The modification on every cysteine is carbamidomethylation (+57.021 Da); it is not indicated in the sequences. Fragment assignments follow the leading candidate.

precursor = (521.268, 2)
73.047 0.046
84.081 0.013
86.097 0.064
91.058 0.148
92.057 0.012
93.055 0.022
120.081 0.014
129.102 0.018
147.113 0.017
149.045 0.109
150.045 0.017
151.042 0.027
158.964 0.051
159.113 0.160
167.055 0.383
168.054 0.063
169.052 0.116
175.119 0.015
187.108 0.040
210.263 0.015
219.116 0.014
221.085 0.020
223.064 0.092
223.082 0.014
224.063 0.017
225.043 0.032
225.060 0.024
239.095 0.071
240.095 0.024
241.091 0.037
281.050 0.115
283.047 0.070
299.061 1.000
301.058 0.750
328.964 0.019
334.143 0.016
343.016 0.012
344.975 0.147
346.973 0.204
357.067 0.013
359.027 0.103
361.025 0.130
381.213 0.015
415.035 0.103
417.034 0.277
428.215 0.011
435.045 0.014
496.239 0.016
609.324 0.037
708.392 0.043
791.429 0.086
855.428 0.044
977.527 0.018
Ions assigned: imm. K-17 = 84.081, imm. L/I = 86.097, imm. F = 120.081, y1-18 = 129.102, y1 = 147.113, a2 = 159.113, b2 = 187.108, b3 = 334.143, y3 = 381.213, y7^2 = 428.215, y4 = 496.239, y5 = 609.324, y6 = 708.392, y7-64 = 791.429, y7 = 855.428
Plausible peptides: {"SVM[Oxidation]VLDSFK": "90%"}
Mods: oxidation on M3
Molecular formula: C46H76N10O15S
Backbone bonds with an ion: 6 of 8
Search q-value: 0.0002

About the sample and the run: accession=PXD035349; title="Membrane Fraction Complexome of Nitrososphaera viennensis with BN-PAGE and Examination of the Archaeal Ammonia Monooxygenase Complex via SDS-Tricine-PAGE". Sample source (organism): Nitrososphaera viennensis EN76. The study characterises the membrane protein complexes of the ammonia-oxidizing archaeon Nitrososphaera viennensis to determine the subunit composition of the ammonia monooxygenase (AMO) complex. Membrane proteins from bioreactor-grown cells were separated by blue native PAGE, and gel bands were analysed by proteomics. The main AMO band was further resolved by SDS-Tricine-PAGE, and an AmoC band was digested with trypsin, chymotrypsin or GluC to distinguish AmoC homologs. The sample: strain: EN76; material: membrane fraction; medium: freshwater medium with ammonium chloride and pyruvate; setting: continuous bioreactor culture; extract: n-dodecyl-beta-D-maltoside solubilised membrane proteins, gel bands. Proteins were subjected to digestion with trypsin. MS used: Q Exactive HF. Charge deconvolution was applied to those fragments whose charge was readable.